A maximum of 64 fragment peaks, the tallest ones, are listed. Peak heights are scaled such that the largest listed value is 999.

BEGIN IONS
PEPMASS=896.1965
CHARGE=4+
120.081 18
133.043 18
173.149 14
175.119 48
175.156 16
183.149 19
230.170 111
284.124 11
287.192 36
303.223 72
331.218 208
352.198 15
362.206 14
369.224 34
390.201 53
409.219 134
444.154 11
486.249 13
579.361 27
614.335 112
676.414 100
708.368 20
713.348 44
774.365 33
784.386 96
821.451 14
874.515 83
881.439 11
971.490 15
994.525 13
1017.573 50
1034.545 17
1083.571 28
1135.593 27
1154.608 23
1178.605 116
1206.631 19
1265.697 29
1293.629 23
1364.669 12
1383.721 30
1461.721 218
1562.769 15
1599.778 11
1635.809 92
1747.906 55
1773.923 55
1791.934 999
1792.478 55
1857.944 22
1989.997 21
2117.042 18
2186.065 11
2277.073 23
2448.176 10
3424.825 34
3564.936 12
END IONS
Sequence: (tmt)-C(cam)PPEAPIFDEDK(tmt)MQC(cam)VATC(cam)PTPPLPPR (confidence 99%)
Modifications: a TMT 6/10/11-plex tag on the N-terminus, carbamidomethylation on C1, a TMT 6/10/11-plex tag on K12, carbamidomethylation on C15 and carbamidomethylation on C19 | Elemental formula: C151[13C]8H251N37[15N]2O46S4 | Monoisotopic mass: 3580.7592 Da | Species: Homo sapiens | Order not fixed by the main ion series: P2-E4, F8-K12, M13-Q14, P20-T21, P23-L24
Ion assignments: whole tag (230.170); y6 (676.414); b5 (784.386); y8 (874.515); b1 (390.201); y1 (175.119); b4 (713.348); y3 (369.224); y5 (579.361); y10 (1135.593); b15 (2277.073); b12 (1857.944); y11 (1206.631); b14 (2117.042); immonium C(cam) (133.043); immonium F (120.081); y9 (1034.545); y3-NH3 (352.198); a1 (362.206); b7 (994.525); b6 (881.439)

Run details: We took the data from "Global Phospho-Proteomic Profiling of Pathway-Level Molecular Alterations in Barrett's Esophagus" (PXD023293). Material from Homo sapiens was analysed. Sample details: material: esophageal biopsy; multiplexed: Barrett's esophagus, paired adjacent normal and non-Barrett's control biopsies. Proteins were subjected to digestion with trypsin. The peptides were measured on Q Exactive HF-X. The software merged each recognised isotope cluster into one peak at charge 1.